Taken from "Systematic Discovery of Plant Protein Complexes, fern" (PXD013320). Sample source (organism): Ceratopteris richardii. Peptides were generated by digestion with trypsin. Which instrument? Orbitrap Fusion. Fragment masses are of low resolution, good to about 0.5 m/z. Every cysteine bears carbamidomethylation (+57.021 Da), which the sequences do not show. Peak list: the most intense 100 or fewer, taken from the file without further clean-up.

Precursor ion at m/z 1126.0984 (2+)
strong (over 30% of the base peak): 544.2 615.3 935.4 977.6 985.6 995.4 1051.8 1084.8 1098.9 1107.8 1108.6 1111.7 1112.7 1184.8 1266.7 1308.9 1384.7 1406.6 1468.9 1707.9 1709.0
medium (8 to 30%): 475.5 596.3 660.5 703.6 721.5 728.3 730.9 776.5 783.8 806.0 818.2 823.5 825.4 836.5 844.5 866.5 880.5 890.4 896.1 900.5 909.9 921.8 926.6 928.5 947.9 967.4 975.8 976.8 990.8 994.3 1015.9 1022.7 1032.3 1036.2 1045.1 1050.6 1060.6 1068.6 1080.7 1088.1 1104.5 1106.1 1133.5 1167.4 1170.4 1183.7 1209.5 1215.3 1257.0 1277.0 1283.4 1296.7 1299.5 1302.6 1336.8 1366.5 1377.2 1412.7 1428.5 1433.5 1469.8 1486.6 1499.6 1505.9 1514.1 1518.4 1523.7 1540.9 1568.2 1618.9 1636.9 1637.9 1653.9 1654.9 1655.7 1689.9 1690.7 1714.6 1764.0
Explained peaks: 544.2 y5; 615.3 y6; 728.3 y7; 928.5 y9; 985.6 y10; 1183.7 y12; 1296.7 y13; 1468.9 y15; 990.8 y20(2+); 1068.6 b11; 1266.7 b13; 1523.7 b16; 1636.9 b17; 1707.9 b18; 1050.6 b11-H2O; 1505.9 b16-H2O; 1618.9 b17-H2O; 1689.9 b18-H2O; 1469.8 y15 iso1; 1637.9 b17 iso1; 1709.0 b18 iso1
Top hit: TGLDPAEVGDIVVGTVLAPGSQR (0.99)
Modified residues: none; Formula: C97H163N27O34; Calculated mass: 2250.1856 Da; Precursor mass error: -1.5 ppm; Intensity explained: 25%; Backbone bonds with an ion: 9 of 22; Measured neutral mass: 2250.182 Da